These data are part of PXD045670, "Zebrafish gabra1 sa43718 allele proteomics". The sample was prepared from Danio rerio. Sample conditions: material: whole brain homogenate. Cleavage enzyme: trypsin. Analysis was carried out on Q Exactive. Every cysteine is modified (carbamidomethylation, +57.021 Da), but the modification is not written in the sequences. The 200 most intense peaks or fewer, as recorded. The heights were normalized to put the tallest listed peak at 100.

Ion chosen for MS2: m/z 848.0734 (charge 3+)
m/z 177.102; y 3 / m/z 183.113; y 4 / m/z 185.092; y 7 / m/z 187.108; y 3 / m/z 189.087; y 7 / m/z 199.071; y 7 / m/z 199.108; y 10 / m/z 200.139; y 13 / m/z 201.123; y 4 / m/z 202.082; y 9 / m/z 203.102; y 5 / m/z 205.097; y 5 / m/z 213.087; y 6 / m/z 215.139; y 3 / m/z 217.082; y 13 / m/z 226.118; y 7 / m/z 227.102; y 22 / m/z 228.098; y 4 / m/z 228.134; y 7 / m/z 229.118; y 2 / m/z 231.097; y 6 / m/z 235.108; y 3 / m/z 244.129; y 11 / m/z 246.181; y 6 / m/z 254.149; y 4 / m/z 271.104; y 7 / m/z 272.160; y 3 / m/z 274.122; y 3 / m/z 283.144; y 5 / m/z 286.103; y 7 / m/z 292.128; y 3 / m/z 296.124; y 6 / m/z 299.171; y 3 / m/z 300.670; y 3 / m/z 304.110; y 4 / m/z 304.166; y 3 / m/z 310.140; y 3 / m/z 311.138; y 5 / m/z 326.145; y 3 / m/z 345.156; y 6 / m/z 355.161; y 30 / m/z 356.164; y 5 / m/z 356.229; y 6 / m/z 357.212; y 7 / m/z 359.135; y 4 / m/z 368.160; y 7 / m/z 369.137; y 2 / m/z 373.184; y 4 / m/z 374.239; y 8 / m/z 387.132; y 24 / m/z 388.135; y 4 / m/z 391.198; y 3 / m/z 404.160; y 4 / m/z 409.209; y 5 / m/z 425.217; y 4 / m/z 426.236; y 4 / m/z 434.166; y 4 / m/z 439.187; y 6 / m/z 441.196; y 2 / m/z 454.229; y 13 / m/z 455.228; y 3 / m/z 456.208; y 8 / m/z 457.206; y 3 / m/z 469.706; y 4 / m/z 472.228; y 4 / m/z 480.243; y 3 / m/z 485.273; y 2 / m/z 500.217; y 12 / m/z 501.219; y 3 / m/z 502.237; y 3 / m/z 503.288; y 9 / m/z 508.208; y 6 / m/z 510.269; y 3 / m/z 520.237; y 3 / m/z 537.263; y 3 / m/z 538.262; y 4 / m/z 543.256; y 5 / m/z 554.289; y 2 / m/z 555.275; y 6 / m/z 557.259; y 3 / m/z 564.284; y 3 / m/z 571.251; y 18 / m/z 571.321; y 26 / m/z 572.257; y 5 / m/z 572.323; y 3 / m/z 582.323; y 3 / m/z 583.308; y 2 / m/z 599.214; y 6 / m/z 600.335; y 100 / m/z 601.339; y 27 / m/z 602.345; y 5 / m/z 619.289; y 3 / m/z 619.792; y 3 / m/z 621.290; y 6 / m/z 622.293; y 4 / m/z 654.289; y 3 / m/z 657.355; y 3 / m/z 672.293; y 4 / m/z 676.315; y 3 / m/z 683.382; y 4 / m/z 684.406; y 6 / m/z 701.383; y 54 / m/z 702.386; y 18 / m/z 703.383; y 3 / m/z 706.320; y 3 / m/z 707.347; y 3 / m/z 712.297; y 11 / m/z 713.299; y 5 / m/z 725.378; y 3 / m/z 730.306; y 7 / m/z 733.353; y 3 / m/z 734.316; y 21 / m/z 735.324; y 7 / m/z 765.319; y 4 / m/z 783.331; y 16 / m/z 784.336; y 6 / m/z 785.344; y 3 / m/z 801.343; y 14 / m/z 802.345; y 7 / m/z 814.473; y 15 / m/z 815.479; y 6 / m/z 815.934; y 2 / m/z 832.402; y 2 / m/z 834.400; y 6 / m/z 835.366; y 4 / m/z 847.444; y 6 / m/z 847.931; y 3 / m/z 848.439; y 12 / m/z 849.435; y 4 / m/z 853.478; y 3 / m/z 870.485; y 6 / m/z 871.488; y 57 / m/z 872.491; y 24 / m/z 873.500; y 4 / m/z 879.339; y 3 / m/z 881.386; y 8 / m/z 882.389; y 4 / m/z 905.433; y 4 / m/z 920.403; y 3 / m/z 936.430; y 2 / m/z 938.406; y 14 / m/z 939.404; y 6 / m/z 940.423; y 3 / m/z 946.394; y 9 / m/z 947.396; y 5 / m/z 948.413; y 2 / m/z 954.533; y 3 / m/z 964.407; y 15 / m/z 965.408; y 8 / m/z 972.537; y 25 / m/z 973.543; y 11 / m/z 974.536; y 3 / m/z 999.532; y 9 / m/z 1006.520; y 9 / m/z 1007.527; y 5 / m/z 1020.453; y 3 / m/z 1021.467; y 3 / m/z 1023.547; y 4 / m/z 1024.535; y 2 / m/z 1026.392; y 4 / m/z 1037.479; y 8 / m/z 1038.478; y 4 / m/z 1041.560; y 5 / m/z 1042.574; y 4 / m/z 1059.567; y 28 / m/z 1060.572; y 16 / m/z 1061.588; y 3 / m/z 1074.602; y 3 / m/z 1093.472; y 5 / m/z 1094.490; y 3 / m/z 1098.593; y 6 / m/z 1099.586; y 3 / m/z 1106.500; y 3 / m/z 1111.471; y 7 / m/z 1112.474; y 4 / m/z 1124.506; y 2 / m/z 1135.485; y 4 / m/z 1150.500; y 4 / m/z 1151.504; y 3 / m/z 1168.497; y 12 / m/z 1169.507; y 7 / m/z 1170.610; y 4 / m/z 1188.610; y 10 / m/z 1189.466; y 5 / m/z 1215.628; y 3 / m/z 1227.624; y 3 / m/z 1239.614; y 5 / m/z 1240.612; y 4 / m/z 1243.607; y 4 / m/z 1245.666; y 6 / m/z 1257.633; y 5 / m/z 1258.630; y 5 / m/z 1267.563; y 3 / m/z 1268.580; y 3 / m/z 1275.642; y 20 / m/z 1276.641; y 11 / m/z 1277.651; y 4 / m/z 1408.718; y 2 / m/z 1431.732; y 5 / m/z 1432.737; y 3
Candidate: ETPECLAYFGVSESTGLTPEQVK
Match confidence: confident, 99%
Other candidates: none
Modified residues: only the fixed ones
Formula: C111H172N26O40S
Calculated mass: 2541.1945 Da
Share of listed intensity explained: 67%
Organism: Danio rerio
Residues whose order the peaks leave open: E1-T2, P3-L6, P19-E20, V22-K23
Peaks accounted for: int. FG-CO = 177.102, int. VS = 187.108, int. ST = 189.087, int. SE-H2O = 199.071, int. TP = 199.108, int. QV-CO = 200.139, a2 = 203.102, int. FG = 205.097, b2-H2O = 213.087, int. LT = 215.139, int. SE = 217.082, int. GVS-H2O = 226.118, int. PE = 227.102, int. QV = 228.134, b2 = 231.097, int. AY = 235.108, int. GVS = 244.129, y2 = 246.181, int. TGL-H2O = 254.149, int. TGL = 272.160, int. CL = 274.122, int. YF-CO = 283.144, y5^2 = 300.670, int. FGV = 304.166, b3-H2O = 310.140, int. YF = 311.138, int. CLA = 345.156, int. PEQ = 355.161, int. PEQ 13C = 356.164, y3-H2O = 356.229, y3-NH3 = 357.212, int. YFG = 368.160, y3 = 374.239, int. PEC = 387.132, int. PEC 13C = 388.135, int. FGVS = 391.198, int. PEQV = 454.229, int. PEQV 13C = 455.228, int. TPEQ = 456.208, y4-H2O = 485.273, int. PECL = 500.217, int. PECL 13C = 501.219, int. PECLA = 571.251, int. PECLA 13C = 572.257, y5-H2O = 582.323, y5-NH3 = 583.308, b5-H2O = 599.214, y5 = 600.335, y5 13C = 601.339, y5 13C2 = 602.345, y6 = 701.383, y6 13C = 702.386, y6 13C2 = 703.383, b6-H2O = 712.297, b6-H2O 13C = 713.299, b6 = 730.306, int. PECLAY = 734.316, int. PECLAY 13C = 735.324, b7-H2O = 783.331, b7-H2O 13C = 784.336, b7-H2O 13C2 = 785.344, b7 = 801.343, b7 13C = 802.345, y7 = 814.473, y7 13C = 815.479, y8-H2O = 853.478, y8 = 871.488, y8 13C = 872.491, y8 13C2 = 873.500, b8-H2O = 946.394, b8-H2O 13C = 947.396, y9-H2O = 954.533, b8 = 964.407, b8 13C = 965.408, y9 = 972.537, y9 13C = 973.543, y10-H2O = 1041.560, y10 = 1059.567, y10 13C = 1060.572, b9-H2O = 1093.472, b9 = 1111.471, b9 13C = 1112.474, b10 = 1168.497, b10 13C = 1169.507, y11 = 1188.610, y12-H2O = 1257.633, y12-H2O 13C = 1258.630, b11 = 1267.563, y12 = 1275.642, y12 13C = 1276.641, y12 13C2 = 1277.651, y14 = 1431.732, y14 13C = 1432.737
Probably mixed in: NSSYFVEWIPNNVK [z=2] - b2 = 202.082, y5 = 571.321, y6 = 684.406, y7 = 870.485, y8 = 999.532, y9 = 1098.593, y10 = 1245.666, y11 = 1408.718